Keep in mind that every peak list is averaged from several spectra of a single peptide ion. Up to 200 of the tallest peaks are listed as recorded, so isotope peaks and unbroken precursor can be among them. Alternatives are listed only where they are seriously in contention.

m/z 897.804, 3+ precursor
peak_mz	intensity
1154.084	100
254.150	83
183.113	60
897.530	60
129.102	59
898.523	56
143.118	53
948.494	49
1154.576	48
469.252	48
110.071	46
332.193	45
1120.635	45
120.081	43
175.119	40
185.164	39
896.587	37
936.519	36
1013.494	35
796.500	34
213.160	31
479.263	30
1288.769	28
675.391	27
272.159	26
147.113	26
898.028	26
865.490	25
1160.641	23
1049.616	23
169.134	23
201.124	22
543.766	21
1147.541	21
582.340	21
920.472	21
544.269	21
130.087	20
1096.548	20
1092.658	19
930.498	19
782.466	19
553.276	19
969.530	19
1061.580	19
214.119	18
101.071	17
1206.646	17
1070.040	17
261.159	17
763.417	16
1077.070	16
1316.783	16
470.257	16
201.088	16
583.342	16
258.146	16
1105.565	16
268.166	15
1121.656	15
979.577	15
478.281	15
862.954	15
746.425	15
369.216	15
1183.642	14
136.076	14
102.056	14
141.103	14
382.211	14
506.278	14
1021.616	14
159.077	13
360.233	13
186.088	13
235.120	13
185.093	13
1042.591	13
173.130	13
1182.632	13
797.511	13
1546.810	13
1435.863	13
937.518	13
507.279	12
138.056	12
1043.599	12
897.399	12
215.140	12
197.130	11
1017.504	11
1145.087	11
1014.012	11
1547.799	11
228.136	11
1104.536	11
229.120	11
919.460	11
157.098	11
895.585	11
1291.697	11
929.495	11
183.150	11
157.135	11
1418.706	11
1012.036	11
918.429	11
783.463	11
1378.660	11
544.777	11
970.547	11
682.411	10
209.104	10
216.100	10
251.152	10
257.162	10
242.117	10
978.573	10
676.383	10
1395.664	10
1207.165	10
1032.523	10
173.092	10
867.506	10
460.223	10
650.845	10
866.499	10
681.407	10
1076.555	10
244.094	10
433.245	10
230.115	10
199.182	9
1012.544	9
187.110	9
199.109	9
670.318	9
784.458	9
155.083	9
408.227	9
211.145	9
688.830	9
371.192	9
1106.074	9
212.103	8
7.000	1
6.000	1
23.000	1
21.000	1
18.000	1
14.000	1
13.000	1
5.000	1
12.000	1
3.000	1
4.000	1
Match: VTALPAIADDSGLAVDVLGGAPGIYSAR and a sodium ion in place of a proton (+21.982 Da), position not fixed by the fragments [0.90]
Protein's organism: Escherichia coli
Fragment annotation:
136.076,immonium Y
173.130,a2
175.119,y1
183.113,b2-H2O
186.088,internal GGA
201.124,b2
228.136,internal LGG
254.150,b3-H2O
258.146,internal SGL
268.166,internal PGI
272.159,b3
371.192,internal AIAD
382.211,y7²⁺
763.417,y7
862.954,y18²⁺
920.472,y19²⁺
930.498,y10-H2O
948.494,y10
1013.494,y21²⁺
1014.012,y21²⁺ M+1
1061.580,y11
1070.040,y22²⁺
1096.548,y23-H2O²⁺
1105.565,y23²⁺
1106.074,y23²⁺ M+1
1145.087,y24-H2O²⁺
1154.084,y24²⁺
1154.576,y24²⁺ M+1
1160.641,y12
1206.646,b13-H2O

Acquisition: Sample origin: Escherichia coli. Fragmentation by HCD.